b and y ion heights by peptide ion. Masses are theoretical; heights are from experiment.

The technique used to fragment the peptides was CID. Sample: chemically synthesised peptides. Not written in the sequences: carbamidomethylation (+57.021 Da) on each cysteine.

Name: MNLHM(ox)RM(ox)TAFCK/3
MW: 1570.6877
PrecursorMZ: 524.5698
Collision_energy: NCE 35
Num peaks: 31
154.075 1 y2^2
227.610 2 y3^2
246.091 33 b2
263.128 1 y4^2
307.143 7 y2
322.138 2 b5^2
359.175 12 b3
387.170 11 y6^2
400.189 7 b6^2
454.212 12 y3
465.220 21 y7^2
473.706 16 b7^2
496.234 85 b4
525.249 1 y4
538.738 42 y8^2
559.749 9 b9^2
607.267 96 y9^2
626.297 7 y5
633.283 22 b10^2
643.269 8 b5
663.809 100 y10^2
713.298 31 b11^2
720.831 69 y11^2
773.332 13 y6
799.370 3 b6
929.433 1 y7
946.406 1 b7
1047.453 1 b8
1076.469 1 y8
1118.490 1 b9
1265.559 1 b10

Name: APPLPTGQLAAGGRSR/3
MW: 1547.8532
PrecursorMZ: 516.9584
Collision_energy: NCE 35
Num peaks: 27
169.097 3 b2
175.119 1 y1
238.140 1 y4^2
262.151 1 y2
266.150 1 b3
302.170 1 y6^2
337.688 1 y7^2
379.234 4 b4
394.230 1 y8^2
418.252 1 y3
475.274 1 y4
476.287 1 b5
486.770 1 y10^2
532.295 1 y5
537.294 1 y11^2
585.821 11 y12^2
603.332 2 y6
634.356 1 b7
642.363 2 y13^2
674.369 1 y7
690.889 100 y14^2
739.415 1 y15^2
762.414 1 b8
787.453 1 y8
875.499 1 b9
915.512 1 y9
946.536 1 b10

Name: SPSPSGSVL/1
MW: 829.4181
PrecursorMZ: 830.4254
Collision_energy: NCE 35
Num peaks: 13
231.170 1 y2
272.124 1 b3
318.202 1 y3
369.177 3 b4
375.224 1 y4
456.209 5 b5
462.256 3 y5
513.230 8 b6
559.309 100 y6
600.262 13 b7
646.341 51 y7
699.331 73 b8
743.393 5 y8

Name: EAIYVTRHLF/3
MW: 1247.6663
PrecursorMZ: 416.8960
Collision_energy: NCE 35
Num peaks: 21
166.086 3 y1
201.087 1 b2
279.170 1 y2
286.669 1 y4^2
314.171 1 b3
337.193 21 y5^2
386.727 57 y6^2
417.229 1 b7^2
468.259 100 y7^2
477.234 1 b4
485.759 1 b8^2
524.801 15 y8^2
542.301 7 b9^2
560.319 1 y9^2
572.330 1 y4
576.303 1 b5
673.378 1 y5
677.350 1 b6
772.446 1 y6
833.452 1 b7
935.510 1 y7

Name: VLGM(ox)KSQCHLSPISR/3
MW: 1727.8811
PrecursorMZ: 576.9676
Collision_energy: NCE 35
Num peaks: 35
175.119 3 y1
188.121 1 y3^2
213.160 7 b2
236.648 4 y4^2
262.151 4 y2
270.181 4 b3
273.159 3 b5^2
280.164 2 y5^2
375.235 1 y3
380.705 1 b7^2
405.235 7 y7^2
417.217 4 b4
460.720 3 b8^2
472.288 21 y4
485.250 24 y8^2
529.250 15 b9^2
545.312 22 b5
549.280 17 y9^2
559.320 67 y5
585.792 4 b10^2
592.796 12 y10^2
629.308 11 b11^2
632.344 3 b6
656.843 14 y11^2
672.404 21 y6
730.361 8 y12^2
734.376 3 b13^2
758.872 100 y13^2
777.892 3 b14^2
809.463 8 y7
815.414 8 y14^2
920.433 3 b8
969.493 2 y8
1057.492 1 b9
1184.584 1 y10

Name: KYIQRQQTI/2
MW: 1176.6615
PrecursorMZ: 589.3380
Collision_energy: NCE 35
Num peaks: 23
233.150 9 y2
267.158 1 b4^2
292.166 14 b2
323.188 1 y5^2
345.208 1 b5^2
361.208 7 y3
387.217 15 y6^2
405.250 13 b3
409.238 6 b6^2
443.759 2 y7^2
473.267 43 b7^2
489.267 4 y4
523.791 44 b8^2
525.291 7 y8^2
533.308 84 b4
645.368 35 y5
689.409 15 b5
773.426 56 y6
817.468 17 b6
886.510 100 y7
945.526 12 b7
1046.574 1 b8
1049.574 91 y8

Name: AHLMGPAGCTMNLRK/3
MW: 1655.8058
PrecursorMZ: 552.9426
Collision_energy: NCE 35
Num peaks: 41
152.111 1 y2^2
208.653 1 y3^2
209.103 15 b2
227.118 1 b4^2
265.674 1 y4^2
303.214 1 y2
304.155 2 b6^2
322.187 15 b3
331.194 1 y5^2
339.673 1 b7^2
368.184 1 b8^2
381.718 1 y6^2
416.298 1 y3
448.199 1 b9^2
453.228 3 b4
461.733 1 y7^2
490.244 2 y8^2
498.723 1 b10^2
510.249 4 b5
525.763 1 y9^2
530.341 3 y4
574.289 7 y10^2
602.800 23 y11^2
607.302 1 b6
661.381 2 y5
668.320 46 y12^2
677.807 1 b13^2
678.339 1 b7
724.862 100 y13^2
735.361 1 b8
755.857 3 b14^2
762.429 2 y6
793.392 1 y14^2
895.391 1 b9
922.460 1 y7
979.481 1 y8
996.439 1 b10
1050.518 1 y9
1127.479 1 b11
1147.571 1 y10
1204.593 1 y11

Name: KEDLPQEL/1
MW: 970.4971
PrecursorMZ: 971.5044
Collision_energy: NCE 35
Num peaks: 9
373.172 1 b3
389.203 1 y3
486.256 100 y4
583.309 3 b5
599.340 1 y5
711.367 1 b6
714.367 2 y6
840.410 30 b7
843.409 3 y7

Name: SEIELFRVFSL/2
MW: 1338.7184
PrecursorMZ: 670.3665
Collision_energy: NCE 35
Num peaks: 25
217.082 5 b2
219.134 34 y2
311.190 1 y5^2
330.166 10 b3
366.202 17 y3
441.266 1 y7^2
459.209 6 b4
465.271 12 y4
487.769 3 b8^2
505.787 2 y8^2
561.303 19 b9^2
562.329 22 y9^2
572.293 20 b5
604.819 98 b10^2
621.372 38 y5
626.850 15 y10^2
719.361 17 b6
768.440 39 y6
875.462 37 b7
881.524 20 y7
974.531 61 b8
1010.567 19 y8
1121.599 100 b9
1123.651 12 y9
1208.631 3 b10

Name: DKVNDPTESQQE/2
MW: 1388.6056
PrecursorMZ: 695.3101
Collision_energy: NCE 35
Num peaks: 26
244.129 3 b2
276.119 19 y2
343.198 7 b3
385.688 1 b7^2
404.178 3 y3
450.209 1 b8^2
457.241 20 b4
491.210 46 y4
493.725 2 b9^2
557.754 7 b10^2
572.267 100 b5
620.252 11 y5
621.784 91 b11^2
637.797 3 y11^2
669.320 8 b6
721.300 3 y6
770.368 18 b7
818.353 96 y7
899.411 96 b8
933.380 34 y8
986.443 20 b9
1047.422 13 y9
1114.501 39 b10
1146.491 17 y10
1242.560 4 b11
1274.586 1 y11

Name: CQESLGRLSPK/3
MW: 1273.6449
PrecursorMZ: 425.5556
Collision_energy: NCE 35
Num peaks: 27
147.113 2 y1
166.102 1 y3^2
222.644 1 y4^2
244.166 11 y2
289.096 13 b2
329.206 31 y6^2
331.198 3 y3
385.748 16 y7^2
416.193 28 b7^2
418.139 7 b3
429.264 4 y8^2
444.282 3 y4
472.735 2 b8^2
493.785 100 y9^2
505.171 3 b4
516.251 15 b9^2
557.814 17 y10^2
564.777 16 b10^2
600.383 2 y5
618.255 5 b5
657.404 3 y6
675.277 1 b6
770.488 1 y7
831.378 1 b7
857.520 1 y8
944.462 1 b8
1031.494 2 b9

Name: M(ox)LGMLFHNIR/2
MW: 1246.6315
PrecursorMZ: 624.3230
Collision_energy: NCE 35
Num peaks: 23
175.119 1 y1
261.127 20 b2
288.203 11 y2
318.148 30 b3
343.690 2 y5^2
400.232 7 y6^2
402.246 33 y3
449.189 20 b4
465.753 4 y7^2
494.263 56 y8^2
537.267 4 b9^2
539.305 79 y4
550.805 8 y9^2
562.273 22 b5
686.373 100 y5
709.341 16 b6
799.457 70 y6
846.400 28 b7
930.498 22 y7
960.443 13 b8
987.519 62 y8
1073.527 20 b9
1100.603 6 y9